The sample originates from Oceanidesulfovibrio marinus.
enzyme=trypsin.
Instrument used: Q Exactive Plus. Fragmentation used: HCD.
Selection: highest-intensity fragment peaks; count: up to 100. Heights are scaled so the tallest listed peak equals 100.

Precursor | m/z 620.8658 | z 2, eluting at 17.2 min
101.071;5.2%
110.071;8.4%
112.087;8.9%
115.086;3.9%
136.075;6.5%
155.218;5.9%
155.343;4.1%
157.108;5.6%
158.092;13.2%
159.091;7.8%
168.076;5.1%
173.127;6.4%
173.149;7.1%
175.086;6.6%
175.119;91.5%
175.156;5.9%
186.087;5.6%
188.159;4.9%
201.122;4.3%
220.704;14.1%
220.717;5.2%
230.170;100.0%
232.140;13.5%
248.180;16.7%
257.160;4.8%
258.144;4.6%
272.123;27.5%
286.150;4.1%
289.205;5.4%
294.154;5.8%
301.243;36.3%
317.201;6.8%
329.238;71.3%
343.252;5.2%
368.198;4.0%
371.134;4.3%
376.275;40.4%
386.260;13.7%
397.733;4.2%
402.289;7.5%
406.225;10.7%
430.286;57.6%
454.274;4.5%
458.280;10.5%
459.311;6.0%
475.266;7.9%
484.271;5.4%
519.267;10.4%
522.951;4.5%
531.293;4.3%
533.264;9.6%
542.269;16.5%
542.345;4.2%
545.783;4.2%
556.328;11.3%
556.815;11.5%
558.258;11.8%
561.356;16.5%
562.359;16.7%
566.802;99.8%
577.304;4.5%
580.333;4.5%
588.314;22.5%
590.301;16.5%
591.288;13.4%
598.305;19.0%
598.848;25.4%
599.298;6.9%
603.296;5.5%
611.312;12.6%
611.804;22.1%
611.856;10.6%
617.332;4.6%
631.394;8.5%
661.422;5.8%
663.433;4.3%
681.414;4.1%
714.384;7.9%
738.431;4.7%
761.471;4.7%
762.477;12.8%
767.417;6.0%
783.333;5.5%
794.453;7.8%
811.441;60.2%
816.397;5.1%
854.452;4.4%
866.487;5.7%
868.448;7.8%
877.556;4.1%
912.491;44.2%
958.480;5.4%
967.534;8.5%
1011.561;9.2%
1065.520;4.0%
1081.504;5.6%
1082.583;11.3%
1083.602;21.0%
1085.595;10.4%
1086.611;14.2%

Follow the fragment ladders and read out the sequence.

The precursor sits at m/z 620.8658 with charge 2+, so the neutral mass is 1239.717 Da.

y ladder (C-terminus first), start = water + proton (19.018):
y1 175.119: +156.101 = R
y 617.332: +442.213 = a gap that this step does not resolve
y 714.384: +97.052 = P
y 811.441: +97.057 = P
y 912.491: +101.050 = T
Last y ion to MH+: 328.23 = V with the terminal +229.16

b series read N-terminus first; origin at a proton (1.007):
b1 329.238: +328.231 = V with the terminal +229.16
b2 430.286: +101.048 = T
b 681.414: +251.128 = a gap that this step does not resolve
b 738.431: +57.017 = G
b 866.487: +128.056 = Q
b 967.534: +101.047 = T
(MH+ - H2O) less the final b ion: 255.18 = a mass that would fit R + V

From b 681.414, y 617.332 and the neutral mass: 57.01 = G
From b 967.534, y 175.119 and the neutral mass: 99.08 = V

The assignment is (tmt)-VTPPGGQTVR, and calculation gives its mass as 1239.714 Da.

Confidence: 99%
Peak identities: imm(Q) 101.07 | imm(R-NH3) 112.09 | y1-H2O 157.11 | y1-NH3 158.09 | y1 175.12 | intact tag 230.17 | y2-NH3 257.16 | a1 301.24 | b1 329.24 | a2 402.29 | y8++ 406.23 | b2 430.29 | p-H2O++ 611.86 | y6 617.33 | b5 681.41 | y7 714.38 | b6 738.43 | y8 811.44 | b7 866.49 | y9 912.49 | b8 967.53